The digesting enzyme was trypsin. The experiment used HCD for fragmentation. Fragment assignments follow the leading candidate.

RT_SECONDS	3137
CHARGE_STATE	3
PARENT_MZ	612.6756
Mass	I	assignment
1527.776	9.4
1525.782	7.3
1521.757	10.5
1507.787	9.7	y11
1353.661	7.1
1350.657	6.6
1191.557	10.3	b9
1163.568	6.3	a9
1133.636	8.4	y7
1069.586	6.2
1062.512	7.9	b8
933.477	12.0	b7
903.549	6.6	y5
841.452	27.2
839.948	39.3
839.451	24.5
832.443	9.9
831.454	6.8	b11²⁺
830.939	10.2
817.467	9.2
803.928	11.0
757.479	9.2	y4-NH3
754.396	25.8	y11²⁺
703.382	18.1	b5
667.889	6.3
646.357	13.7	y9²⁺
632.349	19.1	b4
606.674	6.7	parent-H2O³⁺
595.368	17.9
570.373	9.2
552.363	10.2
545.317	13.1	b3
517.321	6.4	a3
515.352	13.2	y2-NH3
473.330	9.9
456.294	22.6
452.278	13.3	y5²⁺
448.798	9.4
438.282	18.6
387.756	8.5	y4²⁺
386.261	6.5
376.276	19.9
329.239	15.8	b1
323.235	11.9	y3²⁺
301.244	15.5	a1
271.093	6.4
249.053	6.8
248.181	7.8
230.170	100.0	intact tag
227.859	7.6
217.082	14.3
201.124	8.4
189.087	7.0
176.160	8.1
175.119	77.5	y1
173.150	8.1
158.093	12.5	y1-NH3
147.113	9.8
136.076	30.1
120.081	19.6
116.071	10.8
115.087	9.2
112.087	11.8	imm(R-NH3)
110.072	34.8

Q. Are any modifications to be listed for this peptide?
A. Yes. Mods: a TMT 6/10/11-plex tag on the N-terminus and a TMT 6/10/11-plex tag on K11.

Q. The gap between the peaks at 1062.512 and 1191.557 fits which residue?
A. Delta = 129.045; match: glutamate (E) (residue mass 129.043).

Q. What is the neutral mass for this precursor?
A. The calculation (m/z − 1.00728) × 3 returns 1835.005 Da.

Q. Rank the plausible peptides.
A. (+229.16)-VSESATEEEIK(+229.16)R [0.99]

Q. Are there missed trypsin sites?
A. Missed cleavages: 1; C-terminal to K11.